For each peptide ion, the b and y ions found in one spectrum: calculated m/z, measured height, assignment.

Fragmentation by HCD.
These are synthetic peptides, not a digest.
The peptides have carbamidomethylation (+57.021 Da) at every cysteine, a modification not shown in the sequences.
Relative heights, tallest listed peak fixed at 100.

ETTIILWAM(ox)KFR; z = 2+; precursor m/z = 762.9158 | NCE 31
175.119	11	y1
231.098	7	b2
322.187	11	y2
332.145	46	b3
427.721	5	y6²⁺
445.229	46	b4
450.282	9	y3
484.263	11	y7²⁺
540.805	15	y8²⁺
558.313	21	b5
647.871	19	y10²⁺
668.355	44	y5
671.397	5	b6
698.394	7	y11²⁺
854.434	87	y6
857.477	2	b7
928.514	2	b8
967.518	100	y7
1080.602	70	y8
1193.686	11	y9
1294.734	8	y10

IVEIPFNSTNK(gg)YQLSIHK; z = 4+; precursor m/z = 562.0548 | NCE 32
147.113	15	y1
213.160	59	b2
284.172	42	y2
342.202	65	b3
397.256	8	y3
455.286	23	b4
484.288	44	y4
552.339	18	b5
565.819	10	y8²⁺
597.372	37	y5
597.644	47	y14³⁺
622.841	18	y9²⁺
635.339	16	y15³⁺
673.365	18	y10²⁺
716.881	33	y11²⁺
725.430	25	y6
773.902	49	y12²⁺
847.436	28	y13²⁺
888.494	49	y7
895.963	100	y14²⁺
952.505	9	y15²⁺

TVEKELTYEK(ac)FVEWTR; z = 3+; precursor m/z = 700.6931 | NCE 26
175.119	8	y1
201.123	20	b2
276.167	13	y2
345.682	2	y5²⁺
419.216	4	y6²⁺
458.261	1	b4
462.246	30	y3
504.269	18	y7²⁺
568.790	5	y8²⁺
587.304	7	b5
591.289	76	y4
632.327	26	b10²⁺
650.322	5	y9²⁺
690.357	83	y5
705.861	6	b11²⁺
801.435	20	b7
837.425	100	y6
885.957	5	y13²⁺
950.478	21	y14²⁺
964.499	15	b8
1007.531	30	y7
1093.541	17	b9
1136.573	15	y8
1263.647	18	b10
1299.637	6	y9
1400.684	2	y10
1410.715	7	b11

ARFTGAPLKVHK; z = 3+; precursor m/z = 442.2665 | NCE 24
147.113	15	y1
256.171	1	y4²⁺
284.172	5	y2
302.664	10	b6²⁺
351.190	11	b7²⁺
361.240	73	y6²⁺
383.240	9	y3
396.758	1	y7²⁺
476.262	1	b4
511.335	20	y4
521.314	4	b10²⁺
533.283	32	b5
549.327	3	y10²⁺
589.843	60	b11²⁺
604.320	100	b6
624.419	17	y5
627.378	2	y11²⁺
721.472	28	y6
814.457	11	b8
942.552	2	b9
1041.620	4	b10

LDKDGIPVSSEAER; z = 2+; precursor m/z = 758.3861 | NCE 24
175.119	2	y1
357.213	3	b3
375.199	1	y3
472.240	8	b4
529.262	6	b5
591.273	1	y5
642.346	52	b6
644.331	16	y12²⁺
678.305	5	y6
701.844	5	y13²⁺
777.374	1	y7
838.467	2	b8
874.427	100	y8
987.511	2	y9
1044.532	8	y10
1159.559	9	y11

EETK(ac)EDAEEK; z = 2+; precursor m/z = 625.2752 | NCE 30
147.113	13	y1
259.092	17	b2
276.155	25	y2
360.140	2	b3
405.198	10	y3
445.709	18	y7²⁺
476.235	23	y4
496.233	53	y8²⁺
530.246	1	b4
591.262	51	y5
720.305	100	y6
845.352	2	b7
890.410	33	y7
991.458	42	y8
1120.500	1	y9

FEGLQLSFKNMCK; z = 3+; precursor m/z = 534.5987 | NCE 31
147.113	9	y1
277.118	30	b2
307.143	12	y2
334.140	7	b3
414.199	3	y6²⁺
438.184	5	y3
457.715	4	y7²⁺
514.257	7	y8²⁺
552.227	13	y4
575.282	1	b5
578.286	18	y9²⁺
634.828	8	y10²⁺
663.339	100	y11²⁺
680.322	9	y5
727.860	31	y12²⁺
827.390	12	y6
914.422	31	y7
1027.506	20	y8
1155.565	3	y9

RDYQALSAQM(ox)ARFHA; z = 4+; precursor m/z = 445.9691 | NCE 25
227.114	5	y2
317.651	16	b5²⁺
345.499	5	y9³⁺
374.182	4	y3
374.682	3	y6²⁺
383.194	2	y10³⁺
417.709	2	b7²⁺
438.711	18	y7²⁺
474.229	35	y8²⁺
517.745	100	y9²⁺
530.283	3	y4
574.287	35	y10²⁺
601.320	4	y5
634.294	41	b5
747.378	4	b6
748.356	5	y6
876.414	1	y7

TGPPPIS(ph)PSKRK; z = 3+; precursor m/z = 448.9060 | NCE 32
147.113	6	y1
159.076	23	b2
256.129	4	b3
303.214	3	y2
308.200	17	y5²⁺
353.182	2	b4
391.700	1	y6²⁺
431.309	3	y3
518.341	4	y4
545.294	100	y9²⁺
593.821	14	y10²⁺
615.394	14	y5
622.332	4	y11²⁺
782.392	1	y6
1089.582	4	y9

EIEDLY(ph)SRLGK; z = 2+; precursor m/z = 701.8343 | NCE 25
147.113	7	y1
204.134	12	y2
243.134	32	b2
317.218	7	y3
372.177	14	b3
458.736	20	y7²⁺
473.319	5	y4
487.203	23	b4
516.250	34	y8²⁺
560.352	35	y5
580.771	100	y9²⁺
600.288	11	b5
637.313	24	y10²⁺
803.381	80	y6
843.317	8	b6
916.465	39	y7
1031.492	66	y8
1086.450	4	b8
1160.535	60	y9
1199.534	7	b9
1256.556	8	b10

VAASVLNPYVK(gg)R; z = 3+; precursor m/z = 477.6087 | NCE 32
171.113	28	b2
175.119	14	y1
242.150	6	b3
329.182	10	b4
340.198	2	y4²⁺
388.724	33	y5²⁺
417.257	15	y2
428.250	7	b5
516.325	42	y3
655.377	5	b7
679.389	28	y4
776.441	100	y5
890.484	33	y6
1003.568	10	y7